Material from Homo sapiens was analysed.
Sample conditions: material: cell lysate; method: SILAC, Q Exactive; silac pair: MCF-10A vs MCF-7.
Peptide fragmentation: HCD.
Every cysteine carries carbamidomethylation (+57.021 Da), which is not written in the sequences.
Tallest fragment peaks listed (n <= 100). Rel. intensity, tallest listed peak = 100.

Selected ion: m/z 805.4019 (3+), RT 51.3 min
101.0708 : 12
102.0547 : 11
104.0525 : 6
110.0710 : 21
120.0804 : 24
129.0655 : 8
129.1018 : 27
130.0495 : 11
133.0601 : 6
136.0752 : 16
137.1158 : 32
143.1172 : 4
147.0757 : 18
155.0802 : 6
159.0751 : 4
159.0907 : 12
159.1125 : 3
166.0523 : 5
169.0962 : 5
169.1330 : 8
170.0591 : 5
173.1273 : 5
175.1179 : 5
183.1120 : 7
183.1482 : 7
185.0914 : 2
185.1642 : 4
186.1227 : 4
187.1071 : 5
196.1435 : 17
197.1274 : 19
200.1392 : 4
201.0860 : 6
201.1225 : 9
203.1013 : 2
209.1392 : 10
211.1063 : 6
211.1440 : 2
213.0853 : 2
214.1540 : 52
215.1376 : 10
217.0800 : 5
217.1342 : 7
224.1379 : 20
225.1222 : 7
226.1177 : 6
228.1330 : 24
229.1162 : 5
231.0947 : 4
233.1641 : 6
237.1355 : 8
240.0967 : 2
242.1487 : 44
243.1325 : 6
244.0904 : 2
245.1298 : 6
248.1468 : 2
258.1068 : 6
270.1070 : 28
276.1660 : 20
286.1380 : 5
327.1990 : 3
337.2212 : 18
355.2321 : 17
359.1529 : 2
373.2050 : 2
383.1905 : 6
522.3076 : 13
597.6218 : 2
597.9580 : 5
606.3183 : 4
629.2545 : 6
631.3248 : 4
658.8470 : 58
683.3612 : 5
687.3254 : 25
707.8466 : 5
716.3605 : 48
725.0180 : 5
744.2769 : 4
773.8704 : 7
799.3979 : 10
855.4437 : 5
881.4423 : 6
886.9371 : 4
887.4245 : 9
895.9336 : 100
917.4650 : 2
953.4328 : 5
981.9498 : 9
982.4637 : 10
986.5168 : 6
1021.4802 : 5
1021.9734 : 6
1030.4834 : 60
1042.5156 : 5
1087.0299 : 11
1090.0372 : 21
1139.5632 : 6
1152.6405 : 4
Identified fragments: y1 175.1179, y2 276.1660, y9 986.5168, y12^2 658.8470, y13^2 716.3605, y14^2 773.8704, y16^2 895.9336, y18^2 981.9498, y19^2 1030.4834, y19^3 687.3254, y20^2 1087.0299, y20^3 725.0180, b2 242.1487, b3 355.2321, y13-NH3^2 707.8466, y16-H2O^2 886.9371, y16-NH3^2 887.4245, y19-H2O^2 1021.4802, y19-NH3^2 1021.9734, b2-H2O 224.1379, b2-NH3 225.1222, b3-H2O 337.2212, b6-H2O 606.3183, a1 101.0708, a2 214.1540, p-H2O^3 799.3979, int PG 155.0802, int LP-CO 183.1482, int PS 185.0914, int QV-CO 200.1392, int AE 201.0860, int ET-CO 203.1013, int LP 211.1440, int DP 213.0853, int QV 228.1330, int ET 231.0947, int PGD 270.1070, int QVV 327.1990, int LPGD 383.1905, int PGDPFD 629.2545, Imm-E 102.0547, Imm-F 120.0804
Proposed peptide: QILPGDPFDN[Deamidated]SSRPSQVVAETR
Assignment confidence: almost certain, 99%
Modified residues: deamidation on N10; Calculated monoisotopic mass: 2413.1874 Da; Matched intensity: 61%; Taxon: Homo sapiens; Order not fixed by the main ion series: Q1-I2, G5-D6, P7-F8, S11-R13, P14-E20